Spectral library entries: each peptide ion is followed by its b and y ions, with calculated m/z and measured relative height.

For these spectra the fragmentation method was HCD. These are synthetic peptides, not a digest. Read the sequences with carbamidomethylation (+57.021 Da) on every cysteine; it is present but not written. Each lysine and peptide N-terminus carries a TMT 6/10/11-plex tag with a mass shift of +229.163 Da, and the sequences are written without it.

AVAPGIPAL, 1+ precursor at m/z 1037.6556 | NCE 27
300.192 ... 16 (y3) / 301.207 ... 3 (b1) / 400.276 ... 15 (b2) / 471.313 ... 48 (b3) / 567.350 ... 20 (y6) /
568.366 ... 2 (b4) / 625.387 ... 12 (b5) / 638.387 ... 8 (y7) / 738.471 ... 100 (b6) / 835.524 ... 1 (b7) /
906.561 ... 6 (b8)

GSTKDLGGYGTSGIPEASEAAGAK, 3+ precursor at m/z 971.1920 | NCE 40
287.192 ... 7 (b1) / 374.224 ... 7 (b2) / 376.276 ... 65 (y1) / 416.768 ... 6 (b4^2) / 447.313 ... 27 (y2) /
474.282 ... 100 (b5^2) / 475.271 ... 8 (b3) / 504.334 ... 97 (y3) / 530.824 ... 15 (b6^2) / 559.335 ... 16 (b7^2) /
575.371 ... 74 (y4) / 580.311 ... 2 (y10^2) / 587.845 ... 32 (b8^2) / 646.409 ... 71 (y5) / 669.377 ... 29 (b9^2) /
697.888 ... 42 (b10^2) / 748.411 ... 37 (b11^2) / 775.451 ... 26 (y6) / 791.927 ... 42 (b12^2) / 820.438 ... 92 (b13^2) /
832.529 ... 8 (b4) / 862.483 ... 40 (y7) / 876.980 ... 17 (b14^2) / 933.520 ... 39 (y8) / 947.556 ... 54 (b5) /
990.028 ... 3 (b16^2) / 1025.547 ... 2 (b17^2) / 1060.640 ... 10 (b6) / 1062.563 ... 16 (y9) / 1117.662 ... 12 (b7) /
1159.616 ... 87 (y10) / 1174.683 ... 12 (b8) / 1337.747 ... 10 (b9) / 1394.768 ... 5 (b10) / 1416.753 ... 2 (y13) /
1495.816 ... 4 (b11) / 1582.848 ... 3 (b12) / 1639.869 ... 11 (b13)

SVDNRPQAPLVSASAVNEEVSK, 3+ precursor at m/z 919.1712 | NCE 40
317.202 ... 29 (b1) / 376.276 ... 59 (y1) / 401.224 ... 8 (b5^2) / 416.271 ... 18 (b2) / 449.751 ... 4 (b6^2) /
463.308 ... 100 (y2) / 513.780 ... 9 (b7^2) / 531.298 ... 91 (b3) / 549.299 ... 13 (b8^2) / 562.376 ... 49 (y3) /
597.825 ... 18 (b9^2) / 645.341 ... 14 (b4) / 654.367 ... 43 (b10^2) / 691.419 ... 31 (y4) / 703.901 ... 34 (b11^2) /
747.417 ... 45 (b12^2) / 782.936 ... 32 (b13^2) / 801.442 ... 10 (b5) / 820.461 ... 19 (y5) / 826.452 ... 50 (b14^2) /
861.970 ... 20 (b15^2) / 898.494 ... 5 (b6) / 911.505 ... 8 (b16^2) / 934.504 ... 27 (y6) / 968.526 ... 8 (b17^2) /
1026.553 ... 5 (b7) / 1033.047 ... 4 (b18^2) / 1033.573 ... 13 (y7) / 1097.590 ... 9 (b8) / 1104.610 ... 8 (y8) /
1113.108 ... 4 (y19^2) / 1170.621 ... 1 (y20^2) / 1191.642 ... 5 (y9) / 1262.679 ... 4 (y10) / 1307.727 ... 6 (b10) /
1349.711 ... 5 (y11) / 1406.795 ... 4 (b11) / 1448.779 ... 2 (y12) / 1493.827 ... 2 (b12) / 1564.865 ... 1 (b13) /
1658.916 ... 1 (y14)

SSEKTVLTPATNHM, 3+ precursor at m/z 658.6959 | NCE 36
150.058 ... 1 (y1) / 287.117 ... 45 (y2) / 317.202 ... 4 (b1) / 401.160 ... 7 (y3) / 404.234 ... 1 (b2) /
445.771 ... 6 (b4^2) / 496.295 ... 18 (b5^2) / 502.208 ... 4 (y4) / 533.277 ... 5 (b3) / 545.829 ... 43 (b6^2) /
602.371 ... 57 (b7^2) / 652.895 ... 100 (b8^2) / 670.298 ... 10 (y6) / 701.421 ... 3 (b9^2) / 736.940 ... 30 (b10^2) /
787.464 ... 14 (b11^2) / 844.485 ... 23 (b12^2) / 983.498 ... 2 (y9) / 1090.651 ... 2 (b6) / 1203.735 ... 3 (b7) /
1304.783 ... 5 (b8)

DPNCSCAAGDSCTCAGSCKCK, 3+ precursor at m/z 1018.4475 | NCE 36
345.197 ... 100 (b1) / 376.276 ... 21 (y1) / 536.306 ... 17 (y2) / 556.293 ... 14 (b3) / 570.817 ... 8 (y5^2) /
599.328 ... 22 (y6^2) / 634.846 ... 12 (y7^2) / 714.862 ... 13 (y8^2) / 716.323 ... 17 (b4) / 765.386 ... 18 (y9^2) /
803.356 ... 23 (b5) / 845.401 ... 16 (y10^2) / 888.917 ... 80 (y11^2) / 893.564 ... 9 (y3) / 946.430 ... 8 (y12^2) /
963.386 ... 25 (b6) / 974.941 ... 37 (y13^2) / 1010.460 ... 25 (y14^2) / 1034.423 ... 39 (b7) / 1045.978 ... 19 (y15^2) /
1053.595 ... 18 (y4) / 1105.460 ... 34 (b8) / 1125.994 ... 16 (y16^2) / 1140.627 ... 16 (y5) / 1162.482 ... 11 (b9) /
1169.510 ... 15 (y17^2) / 1197.648 ... 55 (y6) / 1249.525 ... 15 (y18^2) / 1259.518 ... 8 (b19^2) / 1268.686 ... 30 (y7) /
1277.509 ... 59 (b10) / 1355.073 ... 74 (y20^2) / 1364.541 ... 8 (b11) / 1428.716 ... 21 (y8) / 1776.827 ... 10 (y11)

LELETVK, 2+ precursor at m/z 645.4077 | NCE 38
343.254 ... 64 (b1) / 376.276 ... 100 (y1) / 472.297 ... 92 (b2) / 475.344 ... 32 (y2) / 576.392 ... 58 (y3) /
585.381 ... 35 (b3) / 705.434 ... 35 (y4) / 714.424 ... 60 (b4) / 815.471 ... 35 (b5) / 818.518 ... 34 (y5) /
914.540 ... 17 (b6) / 947.561 ... 26 (y6)

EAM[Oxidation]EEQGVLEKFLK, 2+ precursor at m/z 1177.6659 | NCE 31
359.213 ... 48 (b1) / 376.276 ... 100 (y1) / 430.250 ... 34 (b2) / 489.360 ... 42 (y2) / 577.285 ... 18 (b3) /
636.428 ... 44 (y3) / 696.455 ... 11 (y8^2) / 706.328 ... 16 (b4) / 760.484 ... 29 (y9^2) / 825.006 ... 26 (y10^2) /
835.370 ... 33 (b5) / 859.955 ... 20 (b11^2) / 889.527 ... 11 (y11^2) / 933.490 ... 35 (b12^2) / 963.045 ... 18 (y12^2) /
963.429 ... 29 (b6) / 990.032 ... 56 (b13^2) / 993.686 ... 83 (y4) / 998.563 ... 37 (y13^2) / 1119.519 ... 39 (b8) /
1122.729 ... 45 (y5) / 1232.603 ... 26 (b9) / 1235.813 ... 79 (y6) / 1334.881 ... 13 (y7) / 1361.646 ... 30 (b10) /
1391.903 ... 50 (y8) / 1519.961 ... 21 (y9) / 1649.004 ... 24 (y10) / 1778.046 ... 10 (y11)

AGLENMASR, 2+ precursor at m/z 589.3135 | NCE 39
175.119 ... 95 (y1) / 262.151 ... 14 (y2) / 301.207 ... 33 (b1) / 333.188 ... 12 (y3) / 358.229 ... 27 (b2) /
464.229 ... 10 (y4) / 471.313 ... 35 (b3) / 578.271 ... 43 (y5) / 600.355 ... 56 (b4) / 707.314 ... 10 (y6) /
714.398 ... 100 (b5) / 820.398 ... 6 (y7) / 845.439 ... 29 (b6) / 877.420 ... 29 (y8) / 916.476 ... 17 (b7)

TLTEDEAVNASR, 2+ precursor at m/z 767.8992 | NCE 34
175.119 ... 42 (y1) / 262.151 ... 7 (y2) / 331.218 ... 56 (b1) / 333.188 ... 10 (y3) / 431.207 ... 3 (y8^2) /
444.302 ... 32 (b2) / 447.231 ... 11 (y4) / 545.350 ... 15 (b3) / 546.299 ... 3 (y5) / 617.337 ... 31 (y6) /
674.392 ... 18 (b4) / 746.379 ... 100 (y7) / 789.419 ... 58 (b5) / 861.406 ... 16 (y8) / 918.462 ... 24 (b6) /
989.499 ... 32 (b7) / 1088.567 ... 15 (b8) / 1091.496 ... 20 (y10) / 1202.610 ... 5 (b9) / 1204.580 ... 19 (y11) /
1273.647 ... 4 (b10) / 1360.679 ... 7 (b11)

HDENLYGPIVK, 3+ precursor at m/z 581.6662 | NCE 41
184.118 ... 4 (b1^2) / 241.632 ... 10 (b2^2) / 306.153 ... 22 (b3^2) / 343.244 ... 4 (y4^2) / 363.174 ... 55 (b4^2) /
367.229 ... 23 (b1) / 376.276 ... 75 (y1) / 419.716 ... 7 (b5^2) / 475.344 ... 100 (y2) / 482.256 ... 38 (b2) /
588.428 ... 27 (y3) / 611.299 ... 27 (b3) / 685.481 ... 22 (y4) / 725.342 ... 89 (b4) / 742.502 ... 26 (y5) /
838.426 ... 20 (b5) / 905.566 ... 4 (y6) / 1001.489 ... 4 (b6) / 1058.510 ... 5 (b7)

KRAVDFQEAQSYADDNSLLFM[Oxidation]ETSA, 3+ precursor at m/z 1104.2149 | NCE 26
177.087 ... 8 (y2) / 278.135 ... 8 (y3) / 407.177 ... 8 (y4) / 457.321 ... 3 (b4^2) / 514.834 ... 24 (b5^2) /
554.213 ... 21 (y5) / 652.398 ... 8 (b7^2) / 701.281 ... 24 (y6) / 716.919 ... 18 (b8^2) / 752.438 ... 18 (b9^2) /
814.365 ... 11 (y7) / 816.467 ... 37 (b10^2) / 859.983 ... 21 (b11^2) / 941.515 ... 32 (b12^2) / 977.033 ... 24 (b13^2) /
1028.662 ... 8 (b5) / 1034.547 ... 37 (b14^2) / 1092.060 ... 34 (b15^2) / 1128.524 ... 5 (y10) / 1149.082 ... 13 (b16^2) /
1192.598 ... 24 (b17^2) / 1249.140 ... 63 (b18^2) / 1305.682 ... 100 (b19^2) / 1379.216 ... 42 (b20^2) / 1452.734 ... 11 (b21^2)

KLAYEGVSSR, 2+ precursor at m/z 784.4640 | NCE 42
175.119 ... 100 (y1) / 262.151 ... 11 (y2) / 349.183 ... 10 (y3) / 505.273 ... 84 (y5) / 532.331 ... 48 (b5^2) /
560.842 ... 84 (b6^2) / 587.428 ... 67 (b1) / 610.376 ... 14 (b7^2) / 634.315 ... 15 (y6) / 700.512 ... 19 (b2) /
771.549 ... 19 (b3) / 797.379 ... 15 (y7) / 868.416 ... 17 (y8) / 934.613 ... 12 (b4) / 981.500 ... 26 (y9) /
1120.677 ... 20 (b6)

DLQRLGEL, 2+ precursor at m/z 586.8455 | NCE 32
132.102 ... 1 (y1) / 371.724 ... 3 (b4^2) / 428.266 ... 3 (b5^2) / 456.777 ... 4 (b6^2) / 521.298 ... 15 (b7^2) /
587.351 ... 100 (y5) / 742.441 ... 1 (b4)